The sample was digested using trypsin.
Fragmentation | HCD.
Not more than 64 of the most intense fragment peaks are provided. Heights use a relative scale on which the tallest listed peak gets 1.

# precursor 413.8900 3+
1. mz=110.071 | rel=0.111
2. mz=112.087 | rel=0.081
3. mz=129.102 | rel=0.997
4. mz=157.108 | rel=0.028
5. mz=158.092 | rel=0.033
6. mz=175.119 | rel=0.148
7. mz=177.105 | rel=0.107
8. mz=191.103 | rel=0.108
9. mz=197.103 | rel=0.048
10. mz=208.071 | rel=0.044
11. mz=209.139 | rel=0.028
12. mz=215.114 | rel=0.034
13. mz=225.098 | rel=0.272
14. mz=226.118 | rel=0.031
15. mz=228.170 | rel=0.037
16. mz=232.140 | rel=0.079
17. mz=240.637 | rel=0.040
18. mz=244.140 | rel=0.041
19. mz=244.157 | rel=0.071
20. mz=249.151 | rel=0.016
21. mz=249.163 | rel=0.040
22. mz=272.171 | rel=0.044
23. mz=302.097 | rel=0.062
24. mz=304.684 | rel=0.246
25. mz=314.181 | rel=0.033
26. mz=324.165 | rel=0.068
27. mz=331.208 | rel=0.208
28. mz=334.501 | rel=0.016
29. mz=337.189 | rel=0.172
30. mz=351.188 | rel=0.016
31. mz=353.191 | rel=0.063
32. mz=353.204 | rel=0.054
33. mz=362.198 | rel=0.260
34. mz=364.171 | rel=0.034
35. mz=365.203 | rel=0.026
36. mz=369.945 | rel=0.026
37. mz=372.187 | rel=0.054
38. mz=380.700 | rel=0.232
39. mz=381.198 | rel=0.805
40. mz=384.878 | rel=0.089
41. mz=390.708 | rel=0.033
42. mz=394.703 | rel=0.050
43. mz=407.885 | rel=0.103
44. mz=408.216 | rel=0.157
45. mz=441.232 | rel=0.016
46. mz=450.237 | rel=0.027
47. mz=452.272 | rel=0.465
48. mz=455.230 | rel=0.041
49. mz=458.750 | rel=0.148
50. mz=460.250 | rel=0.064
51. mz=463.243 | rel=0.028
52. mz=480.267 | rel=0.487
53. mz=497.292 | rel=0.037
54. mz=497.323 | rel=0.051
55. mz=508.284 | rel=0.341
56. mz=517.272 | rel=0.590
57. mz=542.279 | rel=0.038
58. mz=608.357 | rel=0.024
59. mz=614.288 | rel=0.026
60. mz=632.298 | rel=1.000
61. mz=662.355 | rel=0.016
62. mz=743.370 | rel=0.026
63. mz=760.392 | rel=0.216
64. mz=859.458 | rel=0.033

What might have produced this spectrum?
RSHVKN[+0.9840]GEVGR
How sure: very high

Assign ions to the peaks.
110.071 is imm(H), 112.087 is imm(R-NH3), 157.108 is y1-H2O, 158.092 is y1-NH3, 175.119 is y1, 191.103 is b3(2+), 197.103 is int SH-CO, 215.114 is y2-NH3, 225.098 is int SH, 228.170 is int VK, 232.140 is y2, 240.637 is b4(2+), 244.140 is b2, 302.097 is int N[+0.9840]GE, 304.684 is b5(2+), 314.181 is y3-NH3, 324.165 is int SHV, 331.208 is y3, 353.191 is b6-H2O(2+), 353.204 is a3, 362.198 is b6(2+), 364.171 is b3-NH3, 372.187 is y7-NH3(2+), 380.700 is y7(2+), 381.198 is b3, 390.708 is b7(2+), 407.885 is precursor-H2O(3+), 408.216 is precursor-NH3(3+), 452.272 is a4, 455.230 is b8(2+), 460.250 is y4, 463.243 is b4-NH3, 480.267 is b4, 517.272 is y5, 542.279 is y10(2+), 608.357 is b5, 614.288 is y6-H2O, 632.298 is y6, 743.370 is y7-NH3, 760.392 is y7, 859.458 is y8

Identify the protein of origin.
Serine/arginine repetitive matrix protein 1 (SRRM1, Q8IYB3), residues 509 to 519.

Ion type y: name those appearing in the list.
y1, y2, y3, y4, y5, y6, y7, y8 and y10.

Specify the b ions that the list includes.
b2, b3, b4, b5, b6, b7 and b8.

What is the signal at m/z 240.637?
m/z 240.637 = b4(2+); the first 4 residues (RSHV), charge 2+.